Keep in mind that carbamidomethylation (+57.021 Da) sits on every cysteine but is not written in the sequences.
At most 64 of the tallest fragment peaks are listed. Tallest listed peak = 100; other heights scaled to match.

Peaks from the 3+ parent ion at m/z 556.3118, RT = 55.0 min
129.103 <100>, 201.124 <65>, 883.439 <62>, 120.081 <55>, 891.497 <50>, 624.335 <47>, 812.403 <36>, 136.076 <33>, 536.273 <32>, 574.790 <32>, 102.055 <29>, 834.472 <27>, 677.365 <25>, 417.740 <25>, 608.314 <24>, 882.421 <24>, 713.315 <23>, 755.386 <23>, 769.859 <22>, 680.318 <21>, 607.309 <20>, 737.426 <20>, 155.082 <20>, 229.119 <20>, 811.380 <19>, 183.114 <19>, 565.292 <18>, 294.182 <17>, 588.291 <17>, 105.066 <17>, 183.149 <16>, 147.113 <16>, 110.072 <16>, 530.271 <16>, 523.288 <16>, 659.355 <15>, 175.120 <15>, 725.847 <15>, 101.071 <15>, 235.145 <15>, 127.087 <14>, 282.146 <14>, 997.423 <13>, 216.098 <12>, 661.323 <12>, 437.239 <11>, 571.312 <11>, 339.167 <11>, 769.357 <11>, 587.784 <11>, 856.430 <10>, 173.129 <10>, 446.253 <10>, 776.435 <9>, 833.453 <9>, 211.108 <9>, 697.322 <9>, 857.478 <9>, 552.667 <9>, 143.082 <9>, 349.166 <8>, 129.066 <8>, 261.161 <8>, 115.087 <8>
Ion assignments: y1 +K 147.113 | y4 +FQT 523.288 | y5 +T 624.335 | y6 +L 737.426 | y7 +P 834.472 | y7(2+) 417.740 | y8 +G 891.497 | y8(2+) 446.253 | b6 677.365 | b7 +V 776.435 | b8 +G 833.453 | y1-H2O 129.103 | y5-NH3 607.309 | y8-H2O(2+) 437.239 | b6-H2O 659.355 | a2 235.145 | immonium Q 101.071 | immonium F 120.081 | immonium Y 136.076
Candidates, best first: {"VYKGQTVGPLTFQTK": "confident"}
PTMs: none; Mass error: +2.7 ppm; Explained intensity: 39%; Backbone bonds with an ion: 7 of 14; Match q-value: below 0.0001

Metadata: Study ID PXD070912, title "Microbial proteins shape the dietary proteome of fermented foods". Sample conditions: material: tempeh; extract: SDS lysate, S-Trap tryptic peptides. Proteins were subjected to digestion with trypsin. The peptide ions were fragmented by HCD; the mass spectrometer was Orbitrap Exploris 480.